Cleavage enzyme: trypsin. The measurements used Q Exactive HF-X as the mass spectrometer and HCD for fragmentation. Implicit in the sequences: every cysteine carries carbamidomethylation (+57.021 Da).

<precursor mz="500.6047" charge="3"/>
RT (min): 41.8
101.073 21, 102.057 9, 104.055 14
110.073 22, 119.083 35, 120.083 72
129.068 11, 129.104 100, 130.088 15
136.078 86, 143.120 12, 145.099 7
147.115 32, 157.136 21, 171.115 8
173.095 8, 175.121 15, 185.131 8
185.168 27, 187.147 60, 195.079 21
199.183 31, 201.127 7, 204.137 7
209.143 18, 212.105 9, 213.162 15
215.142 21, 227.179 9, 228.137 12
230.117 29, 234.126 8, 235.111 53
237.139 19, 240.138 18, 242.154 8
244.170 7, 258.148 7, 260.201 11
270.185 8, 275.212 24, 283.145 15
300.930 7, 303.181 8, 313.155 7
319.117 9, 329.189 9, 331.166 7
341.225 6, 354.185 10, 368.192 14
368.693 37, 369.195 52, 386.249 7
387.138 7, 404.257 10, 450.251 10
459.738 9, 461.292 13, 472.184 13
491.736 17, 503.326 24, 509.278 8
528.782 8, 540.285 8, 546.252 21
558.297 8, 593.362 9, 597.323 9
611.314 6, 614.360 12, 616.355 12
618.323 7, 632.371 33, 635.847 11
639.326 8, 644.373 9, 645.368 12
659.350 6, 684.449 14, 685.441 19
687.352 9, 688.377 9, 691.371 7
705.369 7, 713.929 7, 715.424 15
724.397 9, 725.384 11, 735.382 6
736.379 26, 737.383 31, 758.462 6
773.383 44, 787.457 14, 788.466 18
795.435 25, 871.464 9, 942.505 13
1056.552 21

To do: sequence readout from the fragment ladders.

A neutral mass of 1498.792 Da follows from the precursor at m/z 500.6047 with charge 3+.

The y ladder begins at 19.018 (water plus a proton) and is read from the C-terminus:
y1 147.115: +128.097 = K
y2 275.212: +128.097 = K
y3 404.257: +129.045 = E
y4 503.326: +99.069 = V
y5 632.371: +129.045 = E
y6 795.435: +163.064 = Y
y7 942.505: +147.070 = F
y8 1056.552: +114.047 = N
MH+ - last y ion: 443.25 = an unread stretch

b series read N-terminus first; origin at a proton (1.007):
b2 230.117: +229.110 = perhaps Q + T (order unknown)
b3 331.166: +101.049 = T
b5 558.297: +227.131 = perhaps A + R, or L/I + N, or Q + V (order unknown)
b6 705.369: +147.072 = F

Given the precursor mass, the b ion at 331.166 and the y ion at 1056.552 break bonds that are 113.09 apart: L/I

The steps fix {229.110}TLNFYEVEKK, where a mass stands for residues that they leave open. L stands for leucine or isoleucine, which have the same mass.

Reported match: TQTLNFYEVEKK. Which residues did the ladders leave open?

229.110: TQ, 229.106 by calculation
Its calculated mass is 1498.767 Da, and the precursor gives 1498.792.

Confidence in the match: 0.99
Peak assignments:
101.073 → imm Q
102.057 → imm E
120.083 → imm F
129.104 → y1-H2O
130.088 → y1-NH3
136.078 → imm Y
147.115 → y1
212.105 → b2-H2O
230.117 → b2
275.212 → y2
313.155 → b3-H2O
329.189 → int. TLN
331.166 → b3
386.249 → y3-H2O
404.257 → y3
503.326 → y4
528.782 → y8++
540.285 → b5-H2O
558.297 → b5
614.360 → y5-H2O
632.371 → y5
635.847 → y10++
687.352 → b6-H2O
705.369 → b6
795.435 → y6
942.505 → y7
1056.552 → y8